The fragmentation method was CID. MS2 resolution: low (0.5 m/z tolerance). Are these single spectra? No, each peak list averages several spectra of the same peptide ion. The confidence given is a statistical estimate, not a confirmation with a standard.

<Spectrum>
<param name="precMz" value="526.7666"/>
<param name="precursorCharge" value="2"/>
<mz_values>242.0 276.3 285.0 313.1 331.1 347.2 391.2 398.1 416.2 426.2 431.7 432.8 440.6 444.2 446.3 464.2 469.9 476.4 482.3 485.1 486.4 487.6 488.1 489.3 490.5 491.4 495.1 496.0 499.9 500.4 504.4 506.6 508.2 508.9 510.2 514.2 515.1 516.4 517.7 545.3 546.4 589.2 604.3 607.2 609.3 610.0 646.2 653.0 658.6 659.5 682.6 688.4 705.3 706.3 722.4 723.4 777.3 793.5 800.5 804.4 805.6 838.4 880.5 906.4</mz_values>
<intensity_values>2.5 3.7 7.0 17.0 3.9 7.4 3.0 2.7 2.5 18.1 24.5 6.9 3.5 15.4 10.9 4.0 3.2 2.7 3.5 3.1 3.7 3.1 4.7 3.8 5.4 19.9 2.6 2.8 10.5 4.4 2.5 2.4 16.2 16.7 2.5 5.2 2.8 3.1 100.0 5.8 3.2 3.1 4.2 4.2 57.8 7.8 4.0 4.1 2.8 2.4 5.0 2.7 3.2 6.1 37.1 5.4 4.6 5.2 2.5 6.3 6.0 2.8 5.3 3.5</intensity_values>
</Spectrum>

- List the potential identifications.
  1. GDSAIYVAEK - 0.99

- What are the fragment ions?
  y2 at 276.3 | y3 at 347.2 | y4 at 446.3 | y5 at 609.3 | y6 at 722.4 | y7 at 793.5 | y8 at 880.5 | b4 at 331.1 | b5 at 444.2 | b6 at 607.2 | b7 at 706.3 | b8 at 777.3 | b9 at 906.4 | y8-H2O++ at 431.7 | b3-H2O at 242.0 | b4-H2O at 313.1 | b5-H2O at 426.2 | b6-H2O at 589.2 | b7-H2O at 688.4 | precursor-H2O++ at 517.7 | y6 M+1 at 723.4

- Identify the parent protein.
  Pyruvyl transferase 1 (pvg1, Q9UT27), residues 105 to 114.

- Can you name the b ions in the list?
  b4, b5, b6, b7, b8 and b9.

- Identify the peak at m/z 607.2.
  The peak at m/z 607.2 comes from b6, that is, the first 6 residues (GDSAIY), charge 1+.